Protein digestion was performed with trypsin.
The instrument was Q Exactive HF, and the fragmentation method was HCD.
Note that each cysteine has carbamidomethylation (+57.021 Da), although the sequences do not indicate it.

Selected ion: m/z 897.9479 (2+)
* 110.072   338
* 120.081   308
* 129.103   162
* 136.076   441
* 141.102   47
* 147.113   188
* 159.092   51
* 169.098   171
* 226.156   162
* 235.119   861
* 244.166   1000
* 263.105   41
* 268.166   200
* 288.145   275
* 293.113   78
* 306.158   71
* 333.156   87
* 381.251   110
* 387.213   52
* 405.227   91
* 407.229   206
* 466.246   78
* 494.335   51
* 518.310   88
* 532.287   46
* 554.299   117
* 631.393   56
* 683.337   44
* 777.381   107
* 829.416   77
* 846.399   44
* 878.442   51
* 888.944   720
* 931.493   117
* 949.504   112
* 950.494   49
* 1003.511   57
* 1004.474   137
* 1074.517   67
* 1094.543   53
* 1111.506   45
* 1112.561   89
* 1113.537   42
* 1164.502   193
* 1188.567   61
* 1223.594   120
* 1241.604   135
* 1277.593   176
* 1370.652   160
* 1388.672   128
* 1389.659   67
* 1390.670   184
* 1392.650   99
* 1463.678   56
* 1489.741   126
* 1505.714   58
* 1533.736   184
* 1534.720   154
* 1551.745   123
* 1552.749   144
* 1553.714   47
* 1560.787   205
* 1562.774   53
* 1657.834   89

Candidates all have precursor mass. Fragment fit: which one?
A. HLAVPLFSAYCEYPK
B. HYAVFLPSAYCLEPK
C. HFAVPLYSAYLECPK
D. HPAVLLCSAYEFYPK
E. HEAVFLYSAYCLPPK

D; HPAVLLCSAYEFYPK.

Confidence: 99%
Matched peaks: y_1 at 147.11 | y_2 at 244.17 | y_3 at 407.23 | y_4 at 554.30 | y_5 at 683.34 | y_6 at 846.40 | y_8 at 1004.47 | y_9 at 1164.50 | y_10 at 1277.59 | y_11 at 1390.67 | y_12 at 1489.74 | y_13 at 1560.79 | y_14 at 1657.83 | y_14^2 at 829.42 | b_2 at 235.12 | b_3 at 306.16 | b_4 at 405.23 | b_5 at 518.31 | b_6 at 631.39 | b_9 at 949.50 | b_10 at 1112.56 | b_11 at 1241.60 | b_12 at 1388.67 | b_13 at 1551.75 | y_1-H2O at 129.10 | y_2-H2O at 226.16 | b_3-H2O at 288.15 | b_4-H2O at 387.21 | b_9-H2O at 931.49 | b_9-H2O^2 at 466.25 | b_10-H2O at 1094.54 | b_11-H2O at 1223.59 | b_12-H2O at 1370.65 | b_13-H2O at 1533.74 | prec-H2O^2 at 888.94 | internal PA-CO at 141.10 | internal PA at 169.10 | internal PAV at 268.17 | internal YE at 293.11 | internal PAVL at 381.25 | internal PAVLL at 494.34 | H immonium at 110.07 | F immonium at 120.08 | Y immonium at 136.08 | b_13 13C at 1552.75
Apparently also in the isolation window: FGQAGFNADVQEAWQK (2+), giving b_3 at 333.16 | y_4 at 532.29 | y_9 at 1074.52 | y_10 at 1188.57 | y_12 at 1392.65